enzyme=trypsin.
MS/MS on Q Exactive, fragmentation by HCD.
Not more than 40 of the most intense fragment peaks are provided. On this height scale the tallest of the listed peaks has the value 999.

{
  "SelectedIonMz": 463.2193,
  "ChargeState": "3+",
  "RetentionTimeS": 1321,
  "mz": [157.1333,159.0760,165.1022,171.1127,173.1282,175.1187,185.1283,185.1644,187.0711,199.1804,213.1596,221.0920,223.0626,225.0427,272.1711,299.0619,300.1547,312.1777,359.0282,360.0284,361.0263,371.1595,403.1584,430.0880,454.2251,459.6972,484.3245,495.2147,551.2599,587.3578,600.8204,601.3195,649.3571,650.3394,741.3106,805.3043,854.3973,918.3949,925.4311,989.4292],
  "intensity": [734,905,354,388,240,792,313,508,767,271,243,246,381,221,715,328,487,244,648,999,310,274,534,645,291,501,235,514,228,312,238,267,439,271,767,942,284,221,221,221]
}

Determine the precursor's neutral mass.
1386.636 Da, which is the difference m/z − 1.00728 multiplied by 3.

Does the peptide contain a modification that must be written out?
Yes (carbamidomethylation on C8 and oxidation on M9).

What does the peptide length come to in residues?
The peptide is 12 residues long.

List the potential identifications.
1. DALVALGC[+57.0215]M[+15.9949]EHR (firm)

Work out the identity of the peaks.
y_1 +R 175.12; y_2 +H 312.18; y_6 805.30; y_6++ 403.16; y_7 +L 918.39; y_7++ 459.70; y_8 +A 989.43; y_8++ 495.21; b_2 +DA 187.07; b_3 +L 300.15; y_6-CH4SO 741.31; y_6-CH4SO++ 371.16; y_7-CH4SO 854.40; y_8-CH4SO 925.43; a_2 159.08

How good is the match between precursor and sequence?
The m/z should be 463.2201 in theory, so the error is -1.7 ppm.

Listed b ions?
b2 and b3.